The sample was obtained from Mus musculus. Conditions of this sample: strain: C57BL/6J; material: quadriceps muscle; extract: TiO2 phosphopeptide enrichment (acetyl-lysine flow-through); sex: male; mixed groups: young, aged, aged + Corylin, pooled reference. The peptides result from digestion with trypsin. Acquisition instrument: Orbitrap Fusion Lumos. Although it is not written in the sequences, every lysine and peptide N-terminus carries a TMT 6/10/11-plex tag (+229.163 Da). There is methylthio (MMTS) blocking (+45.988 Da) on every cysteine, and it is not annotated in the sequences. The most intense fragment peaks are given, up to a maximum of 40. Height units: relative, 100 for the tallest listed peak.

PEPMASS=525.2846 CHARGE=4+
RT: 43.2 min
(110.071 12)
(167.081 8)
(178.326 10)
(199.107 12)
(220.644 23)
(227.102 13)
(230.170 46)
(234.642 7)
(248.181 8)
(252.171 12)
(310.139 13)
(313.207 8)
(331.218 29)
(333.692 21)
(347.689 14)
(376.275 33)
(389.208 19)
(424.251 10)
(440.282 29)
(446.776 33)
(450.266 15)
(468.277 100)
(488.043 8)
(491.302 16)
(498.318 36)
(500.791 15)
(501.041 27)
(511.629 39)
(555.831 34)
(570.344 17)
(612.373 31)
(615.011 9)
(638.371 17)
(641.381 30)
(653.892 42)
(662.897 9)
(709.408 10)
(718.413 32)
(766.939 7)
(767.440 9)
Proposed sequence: THPET(+79.97)LDKFDK
ID confidence: 99%
Molecular formula: C83[13C]12H152N18[15N]3O29P; Calculated monoisotopic mass: 2097.1116 Da; Intensity explained: 69%; Backbone bonds with an ion: 9 of 10; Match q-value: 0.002; Taxon: Mus musculus; Measured neutral mass: 2097.109 Da
Assigned peaks: 468.277 b2, 230.170 tag ion, 653.892 y7-H3PO4++, 498.318 y4++, 555.831 y5++, 376.275 y1, 718.413 y8-H3PO4++, 612.373 y6++, 440.282 a2, 331.218 b1, 501.041 prec-H3PO4++++ iso1, 389.208 b5-H3PO4++, 638.371 y3, 491.302 y2, 500.791 prec-H3PO4++++, 450.266 b2-H2O, 347.689 b4++, 227.102 internal PE, 199.107 internal PE-CO, 110.071 imm. H, 767.440 y9-H3PO4++ iso1, 234.642 b2++, 766.939 y9-H3PO4++